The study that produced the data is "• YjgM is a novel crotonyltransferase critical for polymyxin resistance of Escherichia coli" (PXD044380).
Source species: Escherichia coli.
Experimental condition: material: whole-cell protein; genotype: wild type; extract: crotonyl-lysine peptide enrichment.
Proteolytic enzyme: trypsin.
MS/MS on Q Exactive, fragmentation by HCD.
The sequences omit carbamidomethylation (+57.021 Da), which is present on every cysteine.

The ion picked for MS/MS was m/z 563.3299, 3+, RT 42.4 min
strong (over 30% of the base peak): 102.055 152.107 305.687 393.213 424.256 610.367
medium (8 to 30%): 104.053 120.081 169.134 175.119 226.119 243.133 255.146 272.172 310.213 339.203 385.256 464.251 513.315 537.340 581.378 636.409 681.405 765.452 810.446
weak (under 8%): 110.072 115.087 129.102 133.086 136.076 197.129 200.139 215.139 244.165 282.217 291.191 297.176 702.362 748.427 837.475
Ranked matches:
* NLK(cr)IVELEAPQLPR (confidence 99%)
PTMs: crotonylation on K3 | Theoretical neutral mass: 1686.9669 Da | Precursor error: +0.6 ppm | Share of listed intensity explained: 61% | Backbone bonds with an ion: 11 of 13 | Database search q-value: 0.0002 | Organism: Escherichia coli | Neutral mass: 1686.968 Da | Order taken from the database: N1-K3
Ions assigned:
y1	175.119
y2	272.172
y3	385.256
y4	513.315
y5	610.367
y5^2+	305.687
y6	681.405
y7	810.446
b3	424.256
b4	537.340
b5	636.409
b6	765.452
y2-NH3	255.146
y5-NH3^2+	297.176
b6-NH3	748.427
a2	200.139
int EL-CO	215.139
int PQ	226.119
int EL	243.133
int LK(cr)-CO	282.217
int LK(cr)	310.213
int PQL	339.203
imm. E	102.055